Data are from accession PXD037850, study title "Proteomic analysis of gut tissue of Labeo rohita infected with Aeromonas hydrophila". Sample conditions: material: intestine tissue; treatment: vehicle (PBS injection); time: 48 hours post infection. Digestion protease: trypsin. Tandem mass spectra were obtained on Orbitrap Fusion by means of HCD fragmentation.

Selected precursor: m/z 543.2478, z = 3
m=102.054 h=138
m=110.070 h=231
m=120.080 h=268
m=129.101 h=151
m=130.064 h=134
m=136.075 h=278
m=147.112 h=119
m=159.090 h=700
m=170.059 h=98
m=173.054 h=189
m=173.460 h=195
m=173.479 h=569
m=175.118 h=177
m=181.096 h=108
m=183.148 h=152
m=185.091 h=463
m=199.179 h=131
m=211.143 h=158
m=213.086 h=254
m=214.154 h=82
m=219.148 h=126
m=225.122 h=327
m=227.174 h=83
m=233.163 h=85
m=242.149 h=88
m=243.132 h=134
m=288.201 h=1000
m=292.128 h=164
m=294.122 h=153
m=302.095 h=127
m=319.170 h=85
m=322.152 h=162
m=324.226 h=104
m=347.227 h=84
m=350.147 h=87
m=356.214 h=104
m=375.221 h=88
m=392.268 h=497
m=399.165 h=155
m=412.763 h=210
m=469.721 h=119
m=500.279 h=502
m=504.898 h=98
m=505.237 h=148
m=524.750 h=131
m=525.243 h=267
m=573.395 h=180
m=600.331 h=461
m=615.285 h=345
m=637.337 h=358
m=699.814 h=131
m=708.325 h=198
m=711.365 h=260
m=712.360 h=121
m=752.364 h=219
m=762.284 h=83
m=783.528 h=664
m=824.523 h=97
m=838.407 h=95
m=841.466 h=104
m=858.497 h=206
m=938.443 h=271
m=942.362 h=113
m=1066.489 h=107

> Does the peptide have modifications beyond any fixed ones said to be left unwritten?
No.

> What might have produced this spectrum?
1. DPWYQWDHPDLR [99%]

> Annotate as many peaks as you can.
{"immonium H": 110.070, "immonium Y": 136.075, "immonium W": 159.090, "y1": 175.118, "a2": 185.091, "b2": 213.086, "y2": 288.201, "int(YQ)": 292.128, "y5++": 319.170, "int(WY-CO)": 322.152, "int(WY)": 350.147, "b3": 399.165, "y7++": 469.721, "y4": 500.279, "y8-H2O++": 524.750, "y8-NH3++": 525.243, "y9++": 615.285, "y5": 637.337, "y10-NH3++": 699.814, "y10++": 708.325, "y6": 752.364, "y7": 938.443, "y8": 1066.489}
Apparently also in the isolation window: DGEPILISLK (2+, m/z 542.82): y1 147.112, b2 173.054, b3 302.095, y3 347.227, y5 573.395, y7 783.528